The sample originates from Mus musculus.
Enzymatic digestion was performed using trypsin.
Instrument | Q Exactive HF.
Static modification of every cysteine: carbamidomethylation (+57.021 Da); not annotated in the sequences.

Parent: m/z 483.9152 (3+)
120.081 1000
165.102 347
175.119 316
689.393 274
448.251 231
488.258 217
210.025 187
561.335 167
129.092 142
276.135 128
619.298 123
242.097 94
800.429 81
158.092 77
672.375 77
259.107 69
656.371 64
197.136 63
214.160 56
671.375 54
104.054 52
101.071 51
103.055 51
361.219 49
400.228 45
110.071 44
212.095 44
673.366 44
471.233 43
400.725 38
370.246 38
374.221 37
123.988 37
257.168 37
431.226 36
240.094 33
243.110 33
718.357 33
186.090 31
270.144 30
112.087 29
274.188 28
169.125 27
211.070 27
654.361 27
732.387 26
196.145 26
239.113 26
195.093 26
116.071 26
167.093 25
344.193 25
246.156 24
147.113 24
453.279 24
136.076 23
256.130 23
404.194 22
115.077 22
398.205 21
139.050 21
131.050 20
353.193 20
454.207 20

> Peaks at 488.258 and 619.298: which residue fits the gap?
The gap comes to 131.040. The residue that fits is methionine (M), residue mass 131.040.

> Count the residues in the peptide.
It has 12 residues.

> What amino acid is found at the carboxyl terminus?
R = arginine.

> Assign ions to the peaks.
175.12 -> y1; 246.16 -> y2; 488.26 -> y4; 619.30 -> y5; 732.39 -> y6; 370.25 -> b3; 718.36 -> b6; 158.09 -> y1-NH3; 471.23 -> y4-NH3; 654.36 -> b6-CH4SO; 101.07 -> imm Q; 104.05 -> imm M; 112.09 -> imm R-NH3

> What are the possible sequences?
KIQM[Oxidation]SNLMNQAR 99%
Another precursor seems to contribute: FQQISSVR, charge 2, m/z 482.76; its peaks: 274.19 -> y2; 276.14 -> b2; 361.22 -> y3; 404.19 -> b3; 448.25 -> y4; 561.34 -> y5; 689.39 -> y6